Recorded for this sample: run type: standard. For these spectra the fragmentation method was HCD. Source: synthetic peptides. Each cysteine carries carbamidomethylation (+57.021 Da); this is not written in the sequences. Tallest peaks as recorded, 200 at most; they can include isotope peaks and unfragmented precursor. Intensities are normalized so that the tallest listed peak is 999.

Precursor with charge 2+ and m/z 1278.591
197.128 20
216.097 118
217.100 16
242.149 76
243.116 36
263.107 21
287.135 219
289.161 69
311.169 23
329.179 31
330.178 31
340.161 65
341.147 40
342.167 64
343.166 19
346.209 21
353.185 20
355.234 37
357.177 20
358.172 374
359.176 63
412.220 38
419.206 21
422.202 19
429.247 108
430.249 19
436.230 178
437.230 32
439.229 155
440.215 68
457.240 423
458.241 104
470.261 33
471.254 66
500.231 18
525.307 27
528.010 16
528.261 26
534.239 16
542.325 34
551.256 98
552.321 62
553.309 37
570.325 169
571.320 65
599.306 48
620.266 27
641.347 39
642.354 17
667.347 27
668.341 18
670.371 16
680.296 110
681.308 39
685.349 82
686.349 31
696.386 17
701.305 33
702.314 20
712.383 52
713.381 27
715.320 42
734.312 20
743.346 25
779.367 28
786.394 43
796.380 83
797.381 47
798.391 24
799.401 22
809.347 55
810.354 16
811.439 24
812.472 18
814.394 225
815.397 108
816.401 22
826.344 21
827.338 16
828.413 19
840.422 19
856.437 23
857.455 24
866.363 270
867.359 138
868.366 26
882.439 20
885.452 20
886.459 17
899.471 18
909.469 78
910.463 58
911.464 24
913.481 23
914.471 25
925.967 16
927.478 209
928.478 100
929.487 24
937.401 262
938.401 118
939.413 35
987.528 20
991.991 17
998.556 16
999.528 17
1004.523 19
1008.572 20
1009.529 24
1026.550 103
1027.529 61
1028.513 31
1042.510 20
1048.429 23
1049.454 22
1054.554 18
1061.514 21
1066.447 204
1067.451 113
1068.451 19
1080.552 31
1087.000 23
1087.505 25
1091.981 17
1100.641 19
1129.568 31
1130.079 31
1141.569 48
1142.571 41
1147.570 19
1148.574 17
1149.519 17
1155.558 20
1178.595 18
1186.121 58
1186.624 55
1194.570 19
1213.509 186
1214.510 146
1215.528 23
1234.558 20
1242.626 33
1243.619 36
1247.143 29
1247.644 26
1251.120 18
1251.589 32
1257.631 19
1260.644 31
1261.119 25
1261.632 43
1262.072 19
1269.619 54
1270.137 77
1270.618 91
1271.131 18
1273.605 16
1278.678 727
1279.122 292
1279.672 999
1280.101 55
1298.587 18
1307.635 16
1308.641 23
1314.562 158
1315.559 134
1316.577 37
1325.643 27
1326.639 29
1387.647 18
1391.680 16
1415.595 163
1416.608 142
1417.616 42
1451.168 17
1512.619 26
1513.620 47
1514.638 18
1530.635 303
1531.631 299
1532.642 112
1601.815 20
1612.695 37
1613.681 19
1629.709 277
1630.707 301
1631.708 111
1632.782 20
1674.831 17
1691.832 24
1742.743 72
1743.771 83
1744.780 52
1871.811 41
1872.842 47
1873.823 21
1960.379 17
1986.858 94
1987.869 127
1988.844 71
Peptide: SQAAVIDEIVDTTFEAGEEDFRN
Chance of being right: 99%
Chemical formula: C109H166N28O43; Matched intensity: 60%; Backbone bonds with an ion: 20 of 22; Residues whose order the peaks leave open: S1-Q2, R22-N23
Fragment annotation: 216.097 [b2] | 217.100 [b2 isotope] | 242.149 [internal AAV] | 287.135 [b3] | 289.161 [y2] | 330.178 [a4] | 340.161 [b4-H2O] | 341.147 [b4-NH3] | 355.234 [internal AAVI] | 358.172 [b4] | 359.176 [b4 isotope] | 419.206 [y3-NH3] | 429.247 [a5] | 430.249 [a5 isotope] | 436.230 [y3] | 437.230 [y3 isotope] | 439.229 [b5-H2O] | 440.215 [b5-NH3] | 457.240 [b5] | 458.241 [b5 isotope] | 542.325 [a6] | 551.256 [y4] | 552.321 [b6-H2O] | 570.325 [b6] | 667.347 [b7-H2O] | 680.296 [y5] | 685.349 [b7] | 686.349 [b7 isotope] | 786.394 [a8] | 796.380 [b8-H2O] | 797.381 [b8-H2O isotope] | 798.391 [b8-H2O 2nd isotope] | 799.401 [b8-H2O 3rd isotope] | 809.347 [y6] | 810.354 [y6 isotope] | 814.394 [b8] | 815.397 [b8 isotope] | 816.401 [b8 2nd isotope] | 866.363 [y7] | 867.359 [y7 isotope] | 868.366 [y7 2nd isotope] | 909.469 [b9-H2O] | 927.478 [b9] | 928.478 [b9 isotope] | 929.487 [b9 2nd isotope] | 937.401 [y8] | 938.401 [y8 isotope] | 998.556 [a10] | 1009.529 [b10-NH3] | 1026.550 [b10] | 1048.429 [y9-H2O] | 1066.447 [y9] | 1067.451 [y9 isotope] | 1068.451 [y9 2nd isotope] | 1141.569 [b11] | 1142.571 [b11 isotope] | 1213.509 [y10] | 1214.510 [y10 isotope] | 1242.626 [b12] | 1243.619 [b12 isotope] | 1314.562 [y11] | 1315.559 [y11 isotope] | 1325.643 [b13-H2O] | 1326.639 [b13-NH3] | 1415.595 [y12] | 1416.608 [y12 isotope] | 1417.616 [y12 2nd isotope] | 1512.619 [y13-H2O] | 1513.620 [y13-NH3] | 1530.635 [y13] | 1531.631 [y13 isotope] | 1532.642 [y13 2nd isotope] | 1612.695 [y14-NH3] | 1629.709 [y14] | 1630.707 [y14 isotope] | 1631.708 [y14 2nd isotope] | 1871.811 [y16] | 1986.858 [y17] | 1987.869 [y17 isotope]